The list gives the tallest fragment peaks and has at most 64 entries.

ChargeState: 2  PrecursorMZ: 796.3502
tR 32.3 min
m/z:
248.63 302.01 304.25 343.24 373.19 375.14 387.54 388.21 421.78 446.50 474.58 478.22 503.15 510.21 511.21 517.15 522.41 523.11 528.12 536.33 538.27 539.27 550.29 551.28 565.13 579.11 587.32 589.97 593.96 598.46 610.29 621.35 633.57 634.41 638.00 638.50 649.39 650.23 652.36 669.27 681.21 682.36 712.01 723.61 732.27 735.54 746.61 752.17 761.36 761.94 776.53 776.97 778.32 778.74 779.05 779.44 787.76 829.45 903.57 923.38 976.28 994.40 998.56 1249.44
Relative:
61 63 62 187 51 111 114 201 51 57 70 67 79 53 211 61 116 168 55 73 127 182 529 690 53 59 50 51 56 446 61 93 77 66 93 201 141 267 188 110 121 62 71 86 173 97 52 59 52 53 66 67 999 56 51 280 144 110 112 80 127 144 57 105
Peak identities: 343.24 -> y3, 375.14 -> b4, 598.46 -> y6, 652.36 -> y7-17, 669.27 -> y7, 829.45 -> y8, 923.38 -> b9, 994.40 -> b10, 1249.44 -> b13
Top candidate: SATDATDTC[Carbamidomethyl]APSAPAR, probability 90%
Mods: carbamidomethylation on C9
Molecular formula: C62H102N20O27S
Calculated mass: 1590.6944 Da
Intensity explained: 17%
Bonds covered: 5 of 15
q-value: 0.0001
Protein match: Uncharacterized protein (AB1Y20_007675, A0AB34IW25)
Position in protein: 2053-2068
Neutral mass: 1590.686 Da
Order taken from the database: S1-D4, A5-T8, P11-A13, P14-R16

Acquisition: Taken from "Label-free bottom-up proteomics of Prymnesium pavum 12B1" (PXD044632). The biological material was derived from Prymnesium parvum. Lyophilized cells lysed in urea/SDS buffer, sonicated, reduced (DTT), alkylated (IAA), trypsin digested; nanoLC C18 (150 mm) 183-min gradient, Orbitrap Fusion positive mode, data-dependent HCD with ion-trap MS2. Experimental condition: strain: 12B1; material: lyophilized cell pellet; extract: tryptic peptides (urea/SDS lysate). Digestion: trypsin. Acquisition details: instrument Orbitrap Fusion, fragmentation CID. Low-resolution MS/MS; allow 0.5 m/z on fragment masses.